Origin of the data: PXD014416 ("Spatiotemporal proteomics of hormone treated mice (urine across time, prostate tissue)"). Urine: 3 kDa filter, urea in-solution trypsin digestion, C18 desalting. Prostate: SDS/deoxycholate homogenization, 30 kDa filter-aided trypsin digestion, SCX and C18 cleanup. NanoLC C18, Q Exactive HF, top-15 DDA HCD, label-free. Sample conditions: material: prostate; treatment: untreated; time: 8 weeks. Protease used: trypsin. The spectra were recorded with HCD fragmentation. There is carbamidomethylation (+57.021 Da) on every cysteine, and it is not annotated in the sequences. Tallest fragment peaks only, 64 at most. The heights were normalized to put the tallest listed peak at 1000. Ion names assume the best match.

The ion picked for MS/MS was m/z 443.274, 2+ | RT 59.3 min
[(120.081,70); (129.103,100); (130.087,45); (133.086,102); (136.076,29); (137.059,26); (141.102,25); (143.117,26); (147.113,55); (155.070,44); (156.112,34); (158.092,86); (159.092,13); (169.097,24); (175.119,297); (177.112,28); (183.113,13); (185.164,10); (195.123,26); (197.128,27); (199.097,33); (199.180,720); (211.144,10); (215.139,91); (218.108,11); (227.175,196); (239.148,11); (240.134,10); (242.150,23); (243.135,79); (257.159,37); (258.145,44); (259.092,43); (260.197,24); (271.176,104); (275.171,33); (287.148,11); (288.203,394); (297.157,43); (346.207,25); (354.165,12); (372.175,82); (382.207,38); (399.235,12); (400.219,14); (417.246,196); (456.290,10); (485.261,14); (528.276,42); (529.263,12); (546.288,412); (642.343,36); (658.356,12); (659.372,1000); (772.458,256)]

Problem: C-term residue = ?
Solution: Arginine, symbol R.

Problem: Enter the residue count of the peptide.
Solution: 7 residues.

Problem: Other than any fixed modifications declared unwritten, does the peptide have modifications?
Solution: No.

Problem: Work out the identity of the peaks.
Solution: y5+ (659.372), a2+ (199.180), y4+ (546.288), y2+ (288.203), y1+ (175.119), y6+ (772.458), y3+ (417.246), b2+ (227.175), y2-NH3+ (271.176), int. IE-CO (215.139), y1-NH3+ (158.092), int. IEE (372.175), int. IE (243.135), int. EE (259.092), y4-H2O+ (528.276), y5-NH3+ (642.343), int. LIEE (485.261), y3-NH3+ (400.219), int. IEE-H2O (354.165), y3-H2O+ (399.235), y4-NH3+ (529.263)

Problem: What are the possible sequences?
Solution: LLIEELR 0.90; LILEELR 0.10

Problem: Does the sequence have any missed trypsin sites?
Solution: It has none.

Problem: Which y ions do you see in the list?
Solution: y1, y2, y3, y4, y5 and y6.

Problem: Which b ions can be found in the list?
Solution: b2.

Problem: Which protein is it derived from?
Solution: N-acetyl-D-glucosamine kinase (Nagk, Q9QZ08), residues 86 to 92 (not unique: other genes encoding it, 1).